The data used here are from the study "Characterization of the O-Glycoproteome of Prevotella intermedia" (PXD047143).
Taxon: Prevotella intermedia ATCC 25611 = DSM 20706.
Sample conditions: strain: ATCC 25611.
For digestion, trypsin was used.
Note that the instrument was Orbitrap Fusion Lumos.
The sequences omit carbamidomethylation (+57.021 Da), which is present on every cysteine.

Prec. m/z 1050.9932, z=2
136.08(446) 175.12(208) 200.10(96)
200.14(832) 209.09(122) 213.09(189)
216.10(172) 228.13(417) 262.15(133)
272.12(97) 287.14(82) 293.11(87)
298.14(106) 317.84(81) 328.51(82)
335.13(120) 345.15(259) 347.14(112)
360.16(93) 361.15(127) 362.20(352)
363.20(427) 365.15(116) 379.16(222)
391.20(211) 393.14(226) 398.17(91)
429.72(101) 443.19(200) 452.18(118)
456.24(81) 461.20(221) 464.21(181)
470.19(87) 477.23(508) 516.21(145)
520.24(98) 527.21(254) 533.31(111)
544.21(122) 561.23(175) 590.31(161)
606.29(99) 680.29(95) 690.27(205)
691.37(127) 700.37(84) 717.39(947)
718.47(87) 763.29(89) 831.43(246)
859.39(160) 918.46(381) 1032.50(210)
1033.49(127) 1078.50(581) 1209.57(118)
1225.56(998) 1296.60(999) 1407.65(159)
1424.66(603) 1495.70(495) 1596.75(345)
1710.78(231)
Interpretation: NIYNTAQAFCSNPSGITSR, probability 99%
Modified residues: only the fixed ones | Calculated mass: 2099.9695 Da | Precursor error: +1.1 ppm | Share of listed intensity explained: 62% | Source protein: Hemin-binding protein (CTI18_01350, A0A2G8I972) | Residues: 563-581 | Order not shown by the fragments: N1-I2, P13-S14, G15-I16
Peak identities:
| m/z | ion |
|---|---|
| 175.12 | y1 |
| 262.15 | y2 |
| 363.20 | y3 |
| 533.31 | y5 |
| 717.39 | y7 |
| 831.43 | y8 |
| 918.46 | y9 |
| 1078.50 | y10 |
| 1225.56 | y11 |
| 1296.60 | y12 |
| 1424.66 | y13 |
| 1495.70 | y14 |
| 1596.75 | y15 |
| 1710.78 | y16 |
| 228.13 | b2 |
| 391.20 | b3 |
| 606.29 | b5 |
| 700.37 | y7-NH3 |
| 859.39 | b8-NH3 |
| 200.14 | a2 |
| 200.10 | AQ internal |
| 216.10 | NT internal |
| 287.14 | NTA internal |
| 361.15 | YNT-H2O internal |
| 379.16 | YNT internal |
| 136.08 | imm(Y) |